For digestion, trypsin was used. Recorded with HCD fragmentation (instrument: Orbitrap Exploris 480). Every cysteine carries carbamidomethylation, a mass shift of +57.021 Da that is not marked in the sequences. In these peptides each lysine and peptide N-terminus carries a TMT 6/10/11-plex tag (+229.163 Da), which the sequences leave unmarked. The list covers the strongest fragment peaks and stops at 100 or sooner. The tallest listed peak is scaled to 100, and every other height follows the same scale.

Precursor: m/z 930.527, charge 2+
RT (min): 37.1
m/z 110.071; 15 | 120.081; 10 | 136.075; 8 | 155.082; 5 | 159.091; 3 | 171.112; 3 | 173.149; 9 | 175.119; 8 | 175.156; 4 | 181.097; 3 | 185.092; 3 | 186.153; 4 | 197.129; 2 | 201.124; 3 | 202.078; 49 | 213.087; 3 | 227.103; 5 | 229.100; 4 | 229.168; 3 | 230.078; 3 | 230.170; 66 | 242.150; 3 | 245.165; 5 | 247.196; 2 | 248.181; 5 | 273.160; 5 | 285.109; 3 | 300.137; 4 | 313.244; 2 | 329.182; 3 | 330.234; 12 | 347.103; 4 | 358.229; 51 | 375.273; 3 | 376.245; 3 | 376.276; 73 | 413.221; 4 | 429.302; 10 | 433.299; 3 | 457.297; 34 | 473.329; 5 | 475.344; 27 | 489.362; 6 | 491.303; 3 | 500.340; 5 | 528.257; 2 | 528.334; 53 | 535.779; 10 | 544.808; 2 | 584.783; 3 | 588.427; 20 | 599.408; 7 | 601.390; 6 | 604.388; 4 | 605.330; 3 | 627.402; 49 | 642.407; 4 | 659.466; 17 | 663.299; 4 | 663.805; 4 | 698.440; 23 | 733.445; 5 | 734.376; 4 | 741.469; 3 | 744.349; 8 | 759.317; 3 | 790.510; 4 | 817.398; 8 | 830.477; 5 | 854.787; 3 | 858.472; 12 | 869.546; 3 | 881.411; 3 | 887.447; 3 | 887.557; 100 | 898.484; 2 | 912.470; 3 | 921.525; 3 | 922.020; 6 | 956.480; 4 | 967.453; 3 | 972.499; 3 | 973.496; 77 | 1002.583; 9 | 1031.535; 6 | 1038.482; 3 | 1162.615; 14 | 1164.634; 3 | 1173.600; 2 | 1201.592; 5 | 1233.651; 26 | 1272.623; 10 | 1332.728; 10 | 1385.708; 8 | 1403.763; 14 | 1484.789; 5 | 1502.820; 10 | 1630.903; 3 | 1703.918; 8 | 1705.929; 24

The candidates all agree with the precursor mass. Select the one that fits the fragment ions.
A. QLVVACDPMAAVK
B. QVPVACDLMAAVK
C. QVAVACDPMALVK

It's C: QVAVACDPMALVK. Matches (b and y ions) = 6 for A, 8 for B and 23 for C.

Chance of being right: 0.99
Fragment assignments: int. VA = 171.112; int. DP-28 = 185.092; int. DP = 213.087; int. PM = 229.100; tag ion = 230.170; int. AVA = 242.150; int. PMA = 300.137; a1 = 330.234; int. ACD = 347.103; b1 = 358.229; y1 = 376.276; int. PMAL = 413.221; a2 = 429.302; b2 = 457.297; y2 = 475.344; a3 = 500.340; b3 = 528.334; y3 = 588.427; a4 = 599.408; b4 = 627.402; y4 = 659.466; b5 = 698.440; y5 = 790.510; a6 = 830.477; b6 = 858.472; y6 = 887.557; p-18^2 = 921.525; p-17^2 = 922.020; b7 = 973.496; y7 = 1002.583; y8 = 1162.615; a9 = 1173.600; b9 = 1201.592; y9 = 1233.651; b10 = 1272.623; y10 = 1332.728; b11 = 1385.708; y11 = 1403.763; b12 = 1484.789; y12 = 1502.820